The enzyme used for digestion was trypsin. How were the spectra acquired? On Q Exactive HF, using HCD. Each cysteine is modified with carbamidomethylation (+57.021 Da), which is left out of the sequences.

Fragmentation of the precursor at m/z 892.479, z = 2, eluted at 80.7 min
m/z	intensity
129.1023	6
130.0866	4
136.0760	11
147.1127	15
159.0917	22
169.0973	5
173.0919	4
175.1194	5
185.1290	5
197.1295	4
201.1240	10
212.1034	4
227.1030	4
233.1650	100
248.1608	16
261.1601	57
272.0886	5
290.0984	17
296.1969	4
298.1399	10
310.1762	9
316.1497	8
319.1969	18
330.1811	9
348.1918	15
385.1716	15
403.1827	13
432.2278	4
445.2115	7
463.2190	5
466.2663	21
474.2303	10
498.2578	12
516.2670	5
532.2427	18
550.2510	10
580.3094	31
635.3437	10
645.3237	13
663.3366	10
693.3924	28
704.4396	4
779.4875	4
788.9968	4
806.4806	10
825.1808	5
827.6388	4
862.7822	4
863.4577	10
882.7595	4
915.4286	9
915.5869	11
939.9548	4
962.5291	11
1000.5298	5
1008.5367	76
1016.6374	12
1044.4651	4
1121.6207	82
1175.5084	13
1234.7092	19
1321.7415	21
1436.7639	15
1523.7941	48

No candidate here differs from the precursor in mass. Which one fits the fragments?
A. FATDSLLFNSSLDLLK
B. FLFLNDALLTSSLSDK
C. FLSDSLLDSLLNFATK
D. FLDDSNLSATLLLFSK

The answer is C.

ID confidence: 99%
Ions assigned:
| m/z | ion |
|---|---|
| 233.1650 | a2 |
| 1121.6207 | y10 |
| 1008.5367 | y9 |
| 261.1601 | b2 |
| 1523.7941 | y14 |
| 580.3094 | y5 |
| 693.3924 | y6 |
| 466.2663 | y4 |
| 1321.7415 | y12 |
| 1234.7092 | y11 |
| 319.1969 | y3 |
| 532.2427 | b5-H2O |
| 290.0984 | internal SDS |
| 248.1608 | y2 |
| 1436.7639 | y13 |
| 147.1127 | y1 |
| 348.1918 | b3 |
| 645.3237 | b6-H2O |
| 403.1827 | internal LSDS |
| 806.4806 | y7 |
| 201.1240 | internal LS |
| 298.1399 | internal LSD-H2O |
| 663.3366 | b6 |
| 550.2510 | b5 |
| 635.3437 | a6 |
| 330.1811 | b3-H2O |
| 316.1497 | internal LSD |
| 445.2115 | b4-H2O |
| 129.1023 | y1-H2O |
| 272.0886 | internal SDS-H2O |
| 463.2190 | b4 |
| 130.0866 | y1-NH3 |
| 173.0919 | internal AT |